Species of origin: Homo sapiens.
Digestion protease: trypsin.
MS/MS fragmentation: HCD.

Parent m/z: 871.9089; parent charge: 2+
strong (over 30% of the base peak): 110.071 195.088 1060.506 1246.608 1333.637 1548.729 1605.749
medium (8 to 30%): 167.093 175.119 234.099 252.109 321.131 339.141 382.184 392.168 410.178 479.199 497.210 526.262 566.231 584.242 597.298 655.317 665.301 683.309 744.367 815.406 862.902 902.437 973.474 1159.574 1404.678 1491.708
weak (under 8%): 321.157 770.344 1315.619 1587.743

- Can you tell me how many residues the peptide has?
  The peptide has 18 residues.

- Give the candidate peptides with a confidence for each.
  HGGSASSVSASAFASTYR
How sure: near certain
Runners-up: none close

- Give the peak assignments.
  y(1) (175.12); y(4) (526.26); y(5) (597.30); y(6) (744.37); y(7) (815.41); y(8) (902.44); y(9) (973.47); y(10) (1060.51); y(11) (1159.57); y(12) (1246.61); y(13) (1333.64); y(14) (1404.68); y(15) (1491.71); y(16) (1548.73); y(17) (1605.75); b(2) (195.09); b(3) (252.11); b(4) (339.14); b(5) (410.18); b(6) (497.21); b(7) (584.24); b(8) (683.31); b(9) (770.34); y(2)-NH3 (321.16); y(13)-H2O (1315.62); y(17)-H2O (1587.74); b(3)-H2O (234.10); b(4)-H2O (321.13); b(5)-H2O (392.17); b(6)-H2O (479.20); b(7)-H2O (566.23); b(8)-H2O (665.30); a(2) (167.09); a(5) (382.18); a(8) (655.32); precursor-H2O^2 (862.90); imm H (110.07)